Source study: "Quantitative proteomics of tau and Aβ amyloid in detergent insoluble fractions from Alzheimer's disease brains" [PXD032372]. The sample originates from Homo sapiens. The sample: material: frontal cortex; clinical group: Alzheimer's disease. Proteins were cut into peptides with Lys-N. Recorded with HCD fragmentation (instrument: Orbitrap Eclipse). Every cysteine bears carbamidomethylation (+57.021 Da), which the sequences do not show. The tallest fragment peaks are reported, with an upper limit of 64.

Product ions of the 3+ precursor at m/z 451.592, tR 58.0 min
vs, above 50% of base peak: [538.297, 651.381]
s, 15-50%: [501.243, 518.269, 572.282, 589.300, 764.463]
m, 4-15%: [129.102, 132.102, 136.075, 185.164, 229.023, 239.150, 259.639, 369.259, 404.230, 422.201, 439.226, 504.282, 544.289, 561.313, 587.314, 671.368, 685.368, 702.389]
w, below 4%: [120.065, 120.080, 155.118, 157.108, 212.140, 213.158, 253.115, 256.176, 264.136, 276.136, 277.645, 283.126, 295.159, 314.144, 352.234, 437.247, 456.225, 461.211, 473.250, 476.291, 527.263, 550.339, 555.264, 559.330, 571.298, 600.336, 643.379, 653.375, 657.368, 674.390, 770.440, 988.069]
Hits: {"KFQNALLVRYT": 0.99}
Chemical formula: C63H101N17O16; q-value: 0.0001; Protein: Albumin (ALB, P02768); Position in protein: 426-436; Species: Homo sapiens
Fragment assignments: 120.065: y1 | 283.126: y2 | 439.226: y3 | 538.297: y4 | 651.381: y5 | 764.463: y6 | 404.230: b3 | 518.269: b4 | 259.639: b4++ | 589.300: b5 | 295.159: b5++ | 702.389: b6 | 422.201: y3-NH3 | 501.243: b4-NH3 | 571.298: b5-H2O | 572.282: b5-NH3 | 685.368: b6-NH3 | 561.313: a5 | 185.164: internal LV-CO | 213.158: internal LV | 256.176: internal VR | 314.144: internal QNA | 369.259: internal LVR | 461.211: internal FQNA | 120.080: F immonium | 136.075: Y immonium